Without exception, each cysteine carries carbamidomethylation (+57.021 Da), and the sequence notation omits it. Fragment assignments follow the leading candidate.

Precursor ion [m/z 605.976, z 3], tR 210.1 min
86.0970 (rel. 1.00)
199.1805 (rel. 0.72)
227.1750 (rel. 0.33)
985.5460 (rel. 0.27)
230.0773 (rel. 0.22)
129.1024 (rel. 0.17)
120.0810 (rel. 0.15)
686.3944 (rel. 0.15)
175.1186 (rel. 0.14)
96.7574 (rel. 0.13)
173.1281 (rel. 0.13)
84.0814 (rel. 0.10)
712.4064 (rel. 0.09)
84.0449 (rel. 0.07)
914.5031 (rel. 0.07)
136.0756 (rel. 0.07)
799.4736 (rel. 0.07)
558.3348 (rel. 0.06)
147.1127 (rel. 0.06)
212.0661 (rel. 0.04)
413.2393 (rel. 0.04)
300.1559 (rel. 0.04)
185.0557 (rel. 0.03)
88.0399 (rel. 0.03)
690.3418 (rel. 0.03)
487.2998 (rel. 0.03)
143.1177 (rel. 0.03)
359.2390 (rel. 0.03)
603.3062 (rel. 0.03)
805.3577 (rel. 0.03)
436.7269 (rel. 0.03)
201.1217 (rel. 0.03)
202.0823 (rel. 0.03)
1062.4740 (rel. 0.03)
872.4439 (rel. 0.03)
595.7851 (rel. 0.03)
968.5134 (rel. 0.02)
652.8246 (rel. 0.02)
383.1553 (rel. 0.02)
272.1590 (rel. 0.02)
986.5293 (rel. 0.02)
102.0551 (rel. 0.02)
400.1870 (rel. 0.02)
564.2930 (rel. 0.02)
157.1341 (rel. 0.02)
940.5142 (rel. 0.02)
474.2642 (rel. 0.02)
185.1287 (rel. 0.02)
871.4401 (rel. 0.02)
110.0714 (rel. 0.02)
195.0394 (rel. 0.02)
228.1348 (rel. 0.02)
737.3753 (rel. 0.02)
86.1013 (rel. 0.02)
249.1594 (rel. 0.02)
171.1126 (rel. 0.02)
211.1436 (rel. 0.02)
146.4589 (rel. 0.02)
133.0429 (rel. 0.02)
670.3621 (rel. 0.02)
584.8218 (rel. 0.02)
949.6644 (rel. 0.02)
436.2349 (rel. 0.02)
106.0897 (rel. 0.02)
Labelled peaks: [(175.1186, "y1 +R"), (359.2390, "y3 +LA"), (474.2642, "y4 +D"), (603.3062, "y5 +E"), (690.3418, "y6 +S"), (805.3577, "y7 +D"), (1062.4740, "y10 +DAA"), (595.7851, "y11²⁺ +K"), (737.3753, "y14²⁺ +GII"), (230.0773, "b2 +DN"), (400.1870, "b4 +LG"), (940.5142, "b9"), (212.0661, "b2-H2O"), (383.1553, "b4-NH3"), (88.0399, "a1"), (202.0823, "a2"), (300.1559, "internal DLA"), (84.0449, "imm E-H2O"), (84.0814, "imm K-NH3"), (86.0970, "imm L/I"), (102.0551, "imm E")]
Shortlist: {"DNLGIIKDAADSEDLAR": 0.99}
Mods: none
Elemental formula: C75H126N22O30
Monoisotopic mass: 1814.9010 Da
Share of listed intensity explained: 39%
Cleavages seen: 12 of 16
Protein match: Probable glycerol kinase (TRIADDRAFT_20207, B3RIG4)
Neutral mass: 1814.906 Da
Residues the ladder does not order: D1-N2, D8-A9, L15-A16

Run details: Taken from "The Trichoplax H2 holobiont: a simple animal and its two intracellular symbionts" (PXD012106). This sample is of Trichoplax sp. H2 origin. The sample: material: whole animals. The proteins were cleaved with trypsin. Tandem mass spectra were obtained on Q Exactive by means of HCD fragmentation.